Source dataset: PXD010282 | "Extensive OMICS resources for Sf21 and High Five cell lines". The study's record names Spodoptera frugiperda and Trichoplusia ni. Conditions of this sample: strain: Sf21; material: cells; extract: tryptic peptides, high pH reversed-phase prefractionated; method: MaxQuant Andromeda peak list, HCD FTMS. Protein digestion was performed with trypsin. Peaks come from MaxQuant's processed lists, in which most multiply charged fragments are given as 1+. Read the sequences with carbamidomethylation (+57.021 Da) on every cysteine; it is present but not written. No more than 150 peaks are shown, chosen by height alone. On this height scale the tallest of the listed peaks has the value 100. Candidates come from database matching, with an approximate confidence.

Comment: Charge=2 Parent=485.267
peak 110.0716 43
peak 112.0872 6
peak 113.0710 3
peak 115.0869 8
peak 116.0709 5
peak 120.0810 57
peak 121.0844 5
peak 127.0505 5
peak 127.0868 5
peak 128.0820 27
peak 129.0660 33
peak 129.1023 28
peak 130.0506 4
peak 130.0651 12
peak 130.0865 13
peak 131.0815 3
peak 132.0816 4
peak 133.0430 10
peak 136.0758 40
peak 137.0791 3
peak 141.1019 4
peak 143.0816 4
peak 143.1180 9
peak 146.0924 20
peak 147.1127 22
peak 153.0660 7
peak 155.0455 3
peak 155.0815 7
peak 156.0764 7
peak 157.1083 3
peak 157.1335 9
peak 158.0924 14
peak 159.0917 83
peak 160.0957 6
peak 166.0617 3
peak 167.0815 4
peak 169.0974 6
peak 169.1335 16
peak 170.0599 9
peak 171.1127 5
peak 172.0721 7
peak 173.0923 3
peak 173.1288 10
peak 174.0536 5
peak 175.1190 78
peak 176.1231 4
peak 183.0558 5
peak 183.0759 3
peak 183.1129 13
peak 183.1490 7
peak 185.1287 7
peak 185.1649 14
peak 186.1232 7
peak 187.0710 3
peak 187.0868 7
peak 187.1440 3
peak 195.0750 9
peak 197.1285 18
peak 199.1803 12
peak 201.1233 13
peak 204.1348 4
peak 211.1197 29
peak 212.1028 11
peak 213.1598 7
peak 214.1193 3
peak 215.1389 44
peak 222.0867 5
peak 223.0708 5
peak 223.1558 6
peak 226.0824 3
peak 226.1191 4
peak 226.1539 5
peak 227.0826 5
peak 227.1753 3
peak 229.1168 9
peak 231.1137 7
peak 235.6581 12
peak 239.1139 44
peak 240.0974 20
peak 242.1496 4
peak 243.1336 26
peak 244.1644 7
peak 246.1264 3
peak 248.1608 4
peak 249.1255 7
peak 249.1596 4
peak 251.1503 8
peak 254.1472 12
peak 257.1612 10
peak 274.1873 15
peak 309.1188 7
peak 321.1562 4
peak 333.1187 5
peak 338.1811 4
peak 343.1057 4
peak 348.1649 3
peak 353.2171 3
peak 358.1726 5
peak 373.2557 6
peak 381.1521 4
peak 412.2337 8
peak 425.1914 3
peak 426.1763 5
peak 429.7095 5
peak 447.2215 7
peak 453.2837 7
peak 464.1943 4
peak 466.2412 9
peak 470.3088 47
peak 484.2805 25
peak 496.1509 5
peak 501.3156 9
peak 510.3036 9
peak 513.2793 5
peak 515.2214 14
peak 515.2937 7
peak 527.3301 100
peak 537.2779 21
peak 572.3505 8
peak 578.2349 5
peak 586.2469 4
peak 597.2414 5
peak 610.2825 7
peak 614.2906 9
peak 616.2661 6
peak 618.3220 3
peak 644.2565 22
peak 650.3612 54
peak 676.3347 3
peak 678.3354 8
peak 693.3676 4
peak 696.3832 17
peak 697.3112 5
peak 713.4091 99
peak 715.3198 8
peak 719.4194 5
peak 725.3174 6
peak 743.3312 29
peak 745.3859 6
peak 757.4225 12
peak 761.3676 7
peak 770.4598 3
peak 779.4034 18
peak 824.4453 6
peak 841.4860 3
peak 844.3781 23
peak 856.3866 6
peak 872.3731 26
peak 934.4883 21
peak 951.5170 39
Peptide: QQWGPVVR
Est. probability: 0.99
Modified residues: none
Formula: C44H68N14O11
Theoretical neutral mass: 968.5192 Da
Explained intensity: 32%
Bonds covered: 6 of 7
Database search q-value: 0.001
Fragment assignments:
mz,ion
112.0872,R-17 immonium
157.1083,y1-18
158.0924,y1-17
159.0917,W immonium
160.0957,W immonium M+1
175.1190,y1
176.1231,y1 M+1
235.6581,y4^2
239.1139,b2-18
240.0974,b2-17
257.1612,y2-17
274.1873,y2
353.2171,internal GPVV
373.2557,y3
425.1914,b3-18
426.1763,b3-17
453.2837,y4-17
470.3088,y4
510.3036,y5-17
527.3301,y5
678.3354,b6-18
696.3832,y6-17
713.4091,y6
824.4453,y7-17